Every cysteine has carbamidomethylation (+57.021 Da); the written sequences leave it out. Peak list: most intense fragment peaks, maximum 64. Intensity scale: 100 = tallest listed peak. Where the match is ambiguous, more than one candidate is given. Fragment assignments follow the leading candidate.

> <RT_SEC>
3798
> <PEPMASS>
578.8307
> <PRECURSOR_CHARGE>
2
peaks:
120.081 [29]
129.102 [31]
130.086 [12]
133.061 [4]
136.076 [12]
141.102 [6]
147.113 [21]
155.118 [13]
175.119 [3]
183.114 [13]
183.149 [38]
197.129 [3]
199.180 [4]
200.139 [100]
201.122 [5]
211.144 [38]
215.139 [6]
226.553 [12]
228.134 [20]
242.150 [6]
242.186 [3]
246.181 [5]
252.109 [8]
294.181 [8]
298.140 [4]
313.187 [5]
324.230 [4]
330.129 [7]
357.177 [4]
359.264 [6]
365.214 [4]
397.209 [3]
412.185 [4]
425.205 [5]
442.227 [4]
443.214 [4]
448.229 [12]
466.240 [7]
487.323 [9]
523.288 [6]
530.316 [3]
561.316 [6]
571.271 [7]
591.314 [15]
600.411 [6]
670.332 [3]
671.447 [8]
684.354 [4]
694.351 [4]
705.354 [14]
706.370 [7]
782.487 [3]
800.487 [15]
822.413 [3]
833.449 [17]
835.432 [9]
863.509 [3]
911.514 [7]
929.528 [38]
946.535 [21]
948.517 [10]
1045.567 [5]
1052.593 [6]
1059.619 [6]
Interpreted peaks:
y1-H2O 129.102
y1-NH3 130.086
y1 147.113
a2 200.139
b2 228.134
y2 246.181
int AIQ 313.187
int EEA 330.129
b3 357.177
y3 359.264
int EAIQ 442.227
int IEEA 443.214
y4 487.323
y5 600.411
y6 671.447
y7 800.487
y8-H2O 911.514
y8 929.528
Top candidate: NIEEAIQIVK (confidence 99%)
Precursor mass error: -2.7 ppm
Share of listed intensity explained: 43%
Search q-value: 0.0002
Protein: Signal recognition particle protein (ffh, H9UBY9)
Residues: 26-35
Organism: Fervidobacterium pennivorans
Precursor neutral mass: 1155.647 Da

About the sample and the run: The sample analysed here came from Fervidobacterium pennivorans DSM 9078. Experimental condition: strain: DSM 9078; genome: CP003260. Protease: trypsin. Instrument = Orbitrap Exploris 480.